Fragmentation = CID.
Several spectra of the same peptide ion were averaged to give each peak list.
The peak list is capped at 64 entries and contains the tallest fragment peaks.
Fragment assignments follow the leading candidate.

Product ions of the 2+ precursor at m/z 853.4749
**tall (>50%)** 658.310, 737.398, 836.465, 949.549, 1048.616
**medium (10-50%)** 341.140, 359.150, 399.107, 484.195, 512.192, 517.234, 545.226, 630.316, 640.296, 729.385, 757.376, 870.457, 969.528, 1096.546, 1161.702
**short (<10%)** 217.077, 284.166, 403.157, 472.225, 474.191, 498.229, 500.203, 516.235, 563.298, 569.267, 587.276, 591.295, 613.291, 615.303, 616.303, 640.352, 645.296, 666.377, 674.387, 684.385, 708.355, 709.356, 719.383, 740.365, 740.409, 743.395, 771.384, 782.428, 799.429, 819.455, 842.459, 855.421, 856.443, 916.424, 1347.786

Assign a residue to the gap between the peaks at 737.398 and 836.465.
It works out to 99.067, which fits valine (V) (residue mass 99.068).

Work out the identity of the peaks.
internal SE	217.077
y2+	284.166
b4-H2O+	341.140
b4+	359.150
internal SEW	403.157
internal ASEW	474.191
internal SEWL	516.235
a5+	517.234
b5+	545.226
internal PWGLH	591.295
a6+	630.316
b6-H2O+	640.296
y5+	640.352
b6+	658.310
y11++	674.387
a7+	729.385
y6+	737.398
b7+	757.376
y13++	782.428
y7+	836.465
a8+	842.459
b8+	870.457
y8+	949.549
b9+	969.528
y9+	1048.616
y10+	1161.702
y11+	1347.786

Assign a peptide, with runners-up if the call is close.
1) AASEWLVIVPWGLHK [99%]

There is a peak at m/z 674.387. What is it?
It is y11++ at m/z 674.387: the last 11 residues (WLVIVPWGLHK), charge 2+.

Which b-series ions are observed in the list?
b4, b5, b6, b7, b8 and b9.

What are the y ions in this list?
y2, y5, y6, y7, y8, y9, y10, y11 and y13.